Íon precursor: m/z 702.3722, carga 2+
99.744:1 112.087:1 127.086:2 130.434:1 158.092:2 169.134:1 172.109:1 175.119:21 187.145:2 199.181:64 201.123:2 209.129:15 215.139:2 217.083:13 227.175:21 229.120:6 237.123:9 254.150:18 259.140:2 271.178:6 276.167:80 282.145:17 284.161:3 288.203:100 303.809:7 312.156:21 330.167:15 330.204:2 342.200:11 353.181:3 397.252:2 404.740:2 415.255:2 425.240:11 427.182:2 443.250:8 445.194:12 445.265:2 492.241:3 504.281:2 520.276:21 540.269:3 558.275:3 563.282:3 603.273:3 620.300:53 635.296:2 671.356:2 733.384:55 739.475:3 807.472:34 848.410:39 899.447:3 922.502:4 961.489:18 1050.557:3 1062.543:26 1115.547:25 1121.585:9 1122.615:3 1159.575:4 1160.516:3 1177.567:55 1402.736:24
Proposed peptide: IIDTLDIGATDTR
Match probability: 0.99
Could also be: none found
Mods: none
Formula: C59H102N16O23
Theoretical neutral mass: 1402.7304 Da
Error: -0.4 ppm
Intensity explained: 62%
Backbone bonds with an ion: 10 of 12
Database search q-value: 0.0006
Source protein: Matrilin-3 (Matn3, O35701)
Position in protein: 104-116
Taxon: Mus musculus
Observed mass: 1402.730 Da
Order not shown by the fragments: T10-D11
Interpreted peaks: R-17 immonium = 112.087 | y1-17 = 158.092 | y1 = 175.119 | int(TL-28) = 187.145 | a2 = 199.181 | int(ID-28) = 201.123 | int(TL) = 215.139 | int(DT) = 217.083 | b2 = 227.175 | int(ID) = 229.120 | y2-17 = 259.140 | y2 = 276.167 | int(IDT-18) = 312.156 | int(IDT) = 330.167 | b3 = 342.200 | a4 = 415.255 | b4-18 = 425.240 | b4 = 443.250 | int(DTLD) = 445.194 | y4 = 492.241 | y5 = 563.282 | y6-17 = 603.273 | y6 = 620.300 | b6 = 671.356 | y7 = 733.384 | y8 = 848.410 | y9 = 961.489 | y10 = 1062.543 | y11 = 1177.567

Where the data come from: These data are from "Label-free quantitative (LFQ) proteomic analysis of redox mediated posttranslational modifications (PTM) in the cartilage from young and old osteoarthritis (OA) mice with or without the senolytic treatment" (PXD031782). The sample analysed here came from Mus musculus. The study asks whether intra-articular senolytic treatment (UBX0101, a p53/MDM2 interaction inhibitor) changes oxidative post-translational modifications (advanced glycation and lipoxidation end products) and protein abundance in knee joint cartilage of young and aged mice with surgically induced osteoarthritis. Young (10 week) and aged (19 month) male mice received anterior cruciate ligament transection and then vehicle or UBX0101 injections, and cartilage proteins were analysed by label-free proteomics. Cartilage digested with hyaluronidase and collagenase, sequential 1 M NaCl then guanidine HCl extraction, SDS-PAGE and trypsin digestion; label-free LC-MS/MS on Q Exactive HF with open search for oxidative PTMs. Recorded for this sample: strain: C57BL/6; material: knee joint cartilage; health: osteoarthritis (anterior cruciate ligament transection). The proteins were cleaved with trypsin. Instrument of acquisition: Q Exactive HF.